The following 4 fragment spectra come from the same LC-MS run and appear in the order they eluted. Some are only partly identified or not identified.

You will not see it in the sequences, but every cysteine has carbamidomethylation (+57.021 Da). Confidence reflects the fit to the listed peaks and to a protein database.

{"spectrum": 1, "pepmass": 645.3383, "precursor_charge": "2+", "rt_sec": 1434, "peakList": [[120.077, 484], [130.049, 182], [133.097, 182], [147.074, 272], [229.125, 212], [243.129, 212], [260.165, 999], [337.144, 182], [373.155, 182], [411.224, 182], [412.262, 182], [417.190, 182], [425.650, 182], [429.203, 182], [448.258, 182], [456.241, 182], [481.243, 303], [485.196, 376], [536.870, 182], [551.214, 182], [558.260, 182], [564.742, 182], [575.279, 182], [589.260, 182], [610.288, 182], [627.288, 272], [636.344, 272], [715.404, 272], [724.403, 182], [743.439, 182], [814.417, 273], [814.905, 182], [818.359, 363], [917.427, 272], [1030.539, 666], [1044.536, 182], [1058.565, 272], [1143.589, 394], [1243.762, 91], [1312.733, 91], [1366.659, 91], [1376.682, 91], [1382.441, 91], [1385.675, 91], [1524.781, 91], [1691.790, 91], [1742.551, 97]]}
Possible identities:
* AEGGFLGADVILQ: 55%
Marked peaks:
ion	m/z
y1-NH3	130.05
y1	147.07
y2-NH3	243.13
y2	260.17
b6	575.28
p-H2O(2+)	636.34
y7	715.40
b9	818.36
b10	917.43
b11	1030.54
b12	1143.59

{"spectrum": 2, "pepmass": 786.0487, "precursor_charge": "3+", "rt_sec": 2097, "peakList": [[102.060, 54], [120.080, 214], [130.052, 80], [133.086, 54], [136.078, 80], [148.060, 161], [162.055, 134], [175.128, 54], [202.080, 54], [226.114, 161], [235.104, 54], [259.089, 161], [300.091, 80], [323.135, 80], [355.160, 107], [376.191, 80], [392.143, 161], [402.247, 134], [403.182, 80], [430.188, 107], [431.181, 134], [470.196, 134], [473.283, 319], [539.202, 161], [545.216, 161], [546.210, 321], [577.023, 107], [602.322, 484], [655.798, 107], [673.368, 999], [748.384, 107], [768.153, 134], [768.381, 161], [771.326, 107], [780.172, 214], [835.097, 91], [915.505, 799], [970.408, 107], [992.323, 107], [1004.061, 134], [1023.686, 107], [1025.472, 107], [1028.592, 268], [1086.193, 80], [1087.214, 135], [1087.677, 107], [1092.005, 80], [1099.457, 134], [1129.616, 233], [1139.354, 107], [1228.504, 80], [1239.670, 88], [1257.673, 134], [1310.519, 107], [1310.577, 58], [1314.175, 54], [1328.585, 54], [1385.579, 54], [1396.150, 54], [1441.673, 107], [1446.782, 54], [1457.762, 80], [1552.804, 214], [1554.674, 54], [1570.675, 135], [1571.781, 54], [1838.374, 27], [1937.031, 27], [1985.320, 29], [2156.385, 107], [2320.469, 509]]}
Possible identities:
* NSDIDPQEAQ[+0.9840]QTLEIAEANLR: 85%
* NSDIDPQEAQQTLEIAEANLR picked at isotope +1: 5%
Marked peaks, taking the likeliest candidate:
ion	m/z
b2	202.08
internal PQE	355.16
y3	402.25
b4	430.19
y4	473.28
b5	545.22
y5	602.32
y6	673.37
y8	915.51
b9	970.41
y9	1028.59
b10	1099.46
y10	1129.62
y11-H2O	1239.67
y11	1257.67
b12	1328.59
b13	1441.67
y13	1457.76
b14	1570.68

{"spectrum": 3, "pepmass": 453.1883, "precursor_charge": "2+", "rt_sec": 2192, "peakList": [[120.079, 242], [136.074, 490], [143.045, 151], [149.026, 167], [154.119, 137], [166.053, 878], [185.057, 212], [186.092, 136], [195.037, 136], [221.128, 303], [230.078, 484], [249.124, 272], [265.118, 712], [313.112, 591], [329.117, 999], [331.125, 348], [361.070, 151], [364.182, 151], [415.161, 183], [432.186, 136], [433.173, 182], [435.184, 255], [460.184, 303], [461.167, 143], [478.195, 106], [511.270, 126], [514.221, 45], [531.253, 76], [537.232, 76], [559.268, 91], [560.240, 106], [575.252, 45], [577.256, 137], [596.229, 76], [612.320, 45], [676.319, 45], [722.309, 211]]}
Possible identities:
* DNTFVYM[+15.9949]: 99%
Marked peaks:
ion	m/z
Imm-F	120.08
Imm-Y	136.07
y1	166.05
internal TF-CO	221.13
b2	230.08
internal TF	249.12
y2-CH4SO	265.12
b3-H2O	313.11
y2	329.12
b3	331.13
b4-H2O	460.18
b4-NH3	461.17
b4	478.20
b5-NH3	560.24
y4	575.25
b5	577.26
b6-H2O	722.31

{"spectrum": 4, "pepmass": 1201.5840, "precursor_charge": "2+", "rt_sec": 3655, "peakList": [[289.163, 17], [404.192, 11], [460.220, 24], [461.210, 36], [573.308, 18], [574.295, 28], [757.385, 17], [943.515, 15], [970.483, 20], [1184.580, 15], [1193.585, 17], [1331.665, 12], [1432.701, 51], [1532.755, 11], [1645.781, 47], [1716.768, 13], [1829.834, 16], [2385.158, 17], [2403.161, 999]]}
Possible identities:
* DTLGQEINVTCEVQQLLGN[+0.9840]NR: 50%
* DTLGQEINVTCEVQQ[+0.9840]LLGNNR: 15%
* DTLGQEINVTCEVQ[+0.9840]QLLGNNR: 15%
Marked peaks, taking the likeliest candidate:
ion	m/z
y2	289.16
y3	404.19
y4	461.21
y5	574.30
b7	757.39
b9	970.48
y12	1432.70
y14	1645.78

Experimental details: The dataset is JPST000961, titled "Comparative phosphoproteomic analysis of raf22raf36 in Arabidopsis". Sample organism: Arabidopsis thaliana. Phosphopeptide-enriched protein digests from Arabidopsis plants analysed by LC-MS/MS on a TripleTOF 5600. The proteins underwent trypsin digestion. MS/MS acquired on TripleTOF 5600.